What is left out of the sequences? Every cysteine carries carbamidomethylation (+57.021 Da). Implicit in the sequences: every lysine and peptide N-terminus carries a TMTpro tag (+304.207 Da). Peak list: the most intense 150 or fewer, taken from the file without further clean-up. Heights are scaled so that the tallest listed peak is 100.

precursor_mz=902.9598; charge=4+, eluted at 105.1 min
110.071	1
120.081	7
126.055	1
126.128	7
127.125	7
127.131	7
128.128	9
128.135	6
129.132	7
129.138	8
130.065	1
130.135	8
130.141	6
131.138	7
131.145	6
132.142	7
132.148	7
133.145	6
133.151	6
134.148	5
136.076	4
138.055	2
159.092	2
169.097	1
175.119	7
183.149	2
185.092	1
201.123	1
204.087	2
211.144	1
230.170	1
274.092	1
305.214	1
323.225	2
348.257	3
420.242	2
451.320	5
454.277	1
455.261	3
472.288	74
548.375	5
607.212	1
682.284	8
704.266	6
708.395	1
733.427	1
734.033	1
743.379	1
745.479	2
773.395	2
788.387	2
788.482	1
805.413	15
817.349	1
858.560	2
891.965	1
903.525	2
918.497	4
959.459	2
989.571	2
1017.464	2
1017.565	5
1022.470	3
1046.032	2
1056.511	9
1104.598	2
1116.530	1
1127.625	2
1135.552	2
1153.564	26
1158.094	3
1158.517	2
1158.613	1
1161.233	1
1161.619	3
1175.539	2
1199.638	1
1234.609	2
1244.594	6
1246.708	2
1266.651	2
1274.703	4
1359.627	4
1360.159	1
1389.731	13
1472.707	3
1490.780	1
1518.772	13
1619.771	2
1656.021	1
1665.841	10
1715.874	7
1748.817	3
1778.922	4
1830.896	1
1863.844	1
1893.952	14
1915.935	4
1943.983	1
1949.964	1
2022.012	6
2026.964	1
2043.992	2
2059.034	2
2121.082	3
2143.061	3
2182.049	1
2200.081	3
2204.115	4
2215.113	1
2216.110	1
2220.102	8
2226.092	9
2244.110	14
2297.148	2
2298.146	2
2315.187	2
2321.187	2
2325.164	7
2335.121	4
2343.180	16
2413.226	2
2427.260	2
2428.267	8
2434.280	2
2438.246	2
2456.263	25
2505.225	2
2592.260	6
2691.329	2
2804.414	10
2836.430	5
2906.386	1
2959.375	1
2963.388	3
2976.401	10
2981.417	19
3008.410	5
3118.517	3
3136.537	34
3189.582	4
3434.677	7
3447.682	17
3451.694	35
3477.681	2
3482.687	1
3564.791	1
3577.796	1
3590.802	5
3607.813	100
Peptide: DRNDLVSGIDEFLDQVTVLPPGEWDPSIR with a sodium ion in place of a proton (+21.982 Da) (unlocalised) (strong, 90%)
Organism: Rattus norvegicus
Precursor neutral mass: 3607.810 Da
Annotated peaks:
| m/z | ion |
|---|---|
| 120.081 | immonium F |
| 126.128 | tag reporter |
| 127.125 | tag reporter |
| 127.131 | tag reporter |
| 128.128 | tag reporter |
| 128.135 | tag reporter |
| 129.132 | tag reporter |
| 129.138 | tag reporter |
| 130.135 | tag reporter |
| 130.141 | tag reporter |
| 131.138 | tag reporter |
| 131.145 | tag reporter |
| 132.142 | tag reporter |
| 132.148 | tag reporter |
| 133.145 | tag reporter |
| 133.151 | tag reporter |
| 134.148 | tag reporter |
| 159.092 | immonium W |
| 175.119 | y1 |
| 183.149 | internal-LP-CO |
| 185.092 | internal-PS |
| 201.123 | internal-VT |
| 211.144 | internal-LP |
| 305.214 | tag ion |
| 420.242 | b1 |
| 454.277 | y4-H2O |
| 455.261 | y4-NH3 |
| 472.288 | y4 |
| 682.284 | internal-PPGEWD |
| 773.395 | y6 |
| 788.387 | b4-NH3 |
| 805.413 | b4 |
| 918.497 | b5 |
| 959.459 | y8 |
| 989.571 | a6 |
| 1017.565 | b6 |
| 1046.032 | y18++ |
| 1056.511 | y9 |
| 1104.598 | b7 |
| 1135.552 | y10-H2O |
| 1153.564 | y10 |
| 1161.619 | b8 |
| 1244.594 | y22-NH3++ |
| 1246.708 | a9 |
| 1266.651 | y11 |
| 1274.703 | b9 |
| 1389.731 | b10 |
| 1490.780 | a11 |
| 1518.772 | b11 |
| 1665.841 | b12 |
| 1778.922 | b13 |
| 1830.896 | y16 |
| 1915.935 | b14 |
| 1943.983 | y17 |
| 2026.964 | b15-NH3 |
| 2043.992 | b15 |
| 2143.061 | b16 |
| 2216.110 | a17 |
| 2220.102 | y19 |
| 2226.092 | b17-H2O |
| 2244.110 | b17 |
| 2315.187 | a18 |
| 2325.164 | b18-H2O |
| 2335.121 | y20 |
| 2343.180 | b18 |
| 2428.267 | a19 |
| 2438.246 | b19-H2O |
| 2456.263 | b19 |
| 2505.225 | y22 |
| 2592.260 | y23 |
| 2691.329 | y24 |
| 2804.414 | y25 |
| 2836.430 | b23 |
| 3189.582 | y28 |

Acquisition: The biological material was derived from Rattus norvegicus. The sample: material: hippocampus; time: young adult (8 weeks old at start); tmt mix: ethanol gavage and water gavage rats; fraction: 22. The digesting enzyme was trypsin. Spectra were acquired on Q Exactive HF.